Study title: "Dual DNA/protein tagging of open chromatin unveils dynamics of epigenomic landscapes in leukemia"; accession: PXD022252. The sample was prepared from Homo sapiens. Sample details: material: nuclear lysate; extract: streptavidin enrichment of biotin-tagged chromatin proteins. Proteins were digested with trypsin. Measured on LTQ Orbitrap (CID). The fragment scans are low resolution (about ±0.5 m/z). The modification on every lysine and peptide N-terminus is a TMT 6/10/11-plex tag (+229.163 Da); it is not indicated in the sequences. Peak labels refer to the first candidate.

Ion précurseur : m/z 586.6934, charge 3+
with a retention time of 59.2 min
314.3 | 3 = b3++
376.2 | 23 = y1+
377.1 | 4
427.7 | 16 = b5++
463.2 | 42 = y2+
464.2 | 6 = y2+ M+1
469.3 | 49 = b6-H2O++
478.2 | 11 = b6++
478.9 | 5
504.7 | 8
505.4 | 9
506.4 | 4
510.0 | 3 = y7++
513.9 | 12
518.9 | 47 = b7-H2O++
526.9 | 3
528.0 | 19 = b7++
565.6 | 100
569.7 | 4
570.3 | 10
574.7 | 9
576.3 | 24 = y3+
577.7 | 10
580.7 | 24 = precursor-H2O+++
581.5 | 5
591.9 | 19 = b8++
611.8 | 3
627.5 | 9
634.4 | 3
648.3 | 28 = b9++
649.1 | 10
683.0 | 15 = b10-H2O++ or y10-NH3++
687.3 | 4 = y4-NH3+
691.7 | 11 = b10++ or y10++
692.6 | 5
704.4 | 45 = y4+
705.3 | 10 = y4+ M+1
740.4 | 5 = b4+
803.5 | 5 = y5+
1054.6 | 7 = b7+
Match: FLHLNTVQLSK (confidence 99%)
Mods: only the fixed ones
Chemical formula: C76[13C]8H138N18[15N]2O20
Theoretical neutral mass: 1757.0605 Da
Precursor error: -1.2 ppm
Matched intensity: 66%
Bonds covered: 8 of 10
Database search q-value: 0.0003
Taxon: Homo sapiens